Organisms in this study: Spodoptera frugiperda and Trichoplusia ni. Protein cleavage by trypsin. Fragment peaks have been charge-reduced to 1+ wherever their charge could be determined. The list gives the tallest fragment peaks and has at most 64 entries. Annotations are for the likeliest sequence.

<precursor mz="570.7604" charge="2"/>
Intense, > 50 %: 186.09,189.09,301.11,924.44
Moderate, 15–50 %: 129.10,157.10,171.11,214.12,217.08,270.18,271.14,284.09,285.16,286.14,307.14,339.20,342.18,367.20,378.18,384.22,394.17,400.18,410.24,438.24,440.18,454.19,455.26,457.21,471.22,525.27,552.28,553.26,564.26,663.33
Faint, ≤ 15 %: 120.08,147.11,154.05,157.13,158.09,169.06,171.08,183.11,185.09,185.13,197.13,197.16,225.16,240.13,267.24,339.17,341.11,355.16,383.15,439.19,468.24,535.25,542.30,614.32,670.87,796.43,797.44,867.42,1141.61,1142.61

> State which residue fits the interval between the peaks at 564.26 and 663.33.
The difference is 99.07, which corresponds to valine (V), residue mass 99.07.

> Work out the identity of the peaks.
147.11 [y1 +K]; 307.14 [y2 +C[Carbamidomethyl]]; 378.18 [y3 +A]; 564.26 [y4 +W]; 663.33 [y5 +V]; 867.42 [y7 +GF]; 924.44 [y8 +G]; 217.08 [b2 +SE]; 129.10 [y1-H2O]; 189.09 [a2]; 120.08 [immonium F]

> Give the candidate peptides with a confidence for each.
SEGGFVWAC[Carbamidomethyl]K, near certain, 99%

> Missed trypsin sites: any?
It has none.

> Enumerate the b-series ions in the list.
b2.